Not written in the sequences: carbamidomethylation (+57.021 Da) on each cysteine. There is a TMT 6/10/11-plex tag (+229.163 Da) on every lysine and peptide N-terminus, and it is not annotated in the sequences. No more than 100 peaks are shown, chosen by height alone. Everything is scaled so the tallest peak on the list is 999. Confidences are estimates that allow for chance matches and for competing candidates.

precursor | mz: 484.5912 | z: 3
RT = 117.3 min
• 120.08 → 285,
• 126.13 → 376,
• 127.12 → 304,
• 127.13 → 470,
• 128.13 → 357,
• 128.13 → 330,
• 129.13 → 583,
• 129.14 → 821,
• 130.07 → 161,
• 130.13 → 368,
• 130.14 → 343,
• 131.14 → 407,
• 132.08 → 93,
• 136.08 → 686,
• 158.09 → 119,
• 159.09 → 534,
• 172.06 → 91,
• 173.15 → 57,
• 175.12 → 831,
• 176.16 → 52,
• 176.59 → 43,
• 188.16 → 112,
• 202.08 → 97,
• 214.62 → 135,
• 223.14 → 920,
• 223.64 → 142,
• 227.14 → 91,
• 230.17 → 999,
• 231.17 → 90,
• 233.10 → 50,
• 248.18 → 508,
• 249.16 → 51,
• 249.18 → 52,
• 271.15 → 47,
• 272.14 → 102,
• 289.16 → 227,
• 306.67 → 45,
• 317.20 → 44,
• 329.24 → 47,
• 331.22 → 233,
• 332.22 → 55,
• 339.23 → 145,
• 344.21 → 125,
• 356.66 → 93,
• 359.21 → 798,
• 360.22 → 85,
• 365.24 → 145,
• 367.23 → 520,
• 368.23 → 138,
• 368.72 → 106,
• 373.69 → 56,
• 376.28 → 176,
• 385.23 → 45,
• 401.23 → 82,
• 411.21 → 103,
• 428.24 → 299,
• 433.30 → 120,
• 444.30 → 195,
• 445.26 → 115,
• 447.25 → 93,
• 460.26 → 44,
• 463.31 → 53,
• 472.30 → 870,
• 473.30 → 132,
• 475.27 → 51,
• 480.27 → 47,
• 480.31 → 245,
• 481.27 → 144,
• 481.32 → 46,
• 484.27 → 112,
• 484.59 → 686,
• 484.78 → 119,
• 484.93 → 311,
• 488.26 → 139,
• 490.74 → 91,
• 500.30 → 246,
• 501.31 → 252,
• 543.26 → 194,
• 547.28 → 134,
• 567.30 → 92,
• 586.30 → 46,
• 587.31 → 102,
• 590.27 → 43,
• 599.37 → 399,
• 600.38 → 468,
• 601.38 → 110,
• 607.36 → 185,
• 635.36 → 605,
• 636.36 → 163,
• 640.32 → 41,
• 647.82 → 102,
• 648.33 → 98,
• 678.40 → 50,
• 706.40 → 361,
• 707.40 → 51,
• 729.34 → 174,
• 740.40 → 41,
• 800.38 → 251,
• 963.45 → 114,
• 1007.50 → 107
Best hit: ELYAWDNRR
Assignment confidence: almost certain
Calculated mass: 1450.7520 Da
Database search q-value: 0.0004
Protein match: Protein cordon-bleu (COBL, O75128)
Protein positions: 220-228
Organism: Homo sapiens
Peak labels:
230.17 → cleaved tag
223.14 → y3++
472.30 → b2
175.12 → y1
129.14 → reporter
359.21 → b1
136.08 → immonium Y
484.59 → prec+++
635.36 → b3
129.13 → reporter
159.09 → immonium W
127.13 → reporter
131.14 → reporter
126.13 → reporter
130.13 → reporter
706.40 → b4
128.13 → reporter
130.14 → reporter
128.13 → reporter
484.93 → prec+++ isotope
127.12 → reporter
428.24 → y3-NH3
800.38 → y6-NH3
331.22 → y2
444.30 → a2
543.26 → y4-NH3
607.36 → a3
729.34 → y5-NH3
636.36 → b3 isotope
223.64 → y3++ isotope
214.62 → y3-NH3++
547.28 → y8++
473.30 → b2 isotope
158.09 → y1-NH3
445.26 → y3
963.45 → y7-NH3
1007.50 → b6
272.14 → y4-NH3++
490.74 → y7++
231.17 → cleaved tag isotope
360.22 → b1 isotope
373.69 → y5++
332.22 → y2 isotope
707.40 → b4 isotope
678.40 → a4
271.15 → int NR

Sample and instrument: The sample material stems from Homo sapiens. Sample details: material: lung tissue; clinical group: never-smoker lung adenocarcinoma without EGFR or ALK alteration; extract: tryptic peptides, high-pH reversed-phase fraction, global proteome; fraction: 16. Proteins were cut into peptides with trypsin. Instrument used: Q Exactive. Fragmentation used: HCD.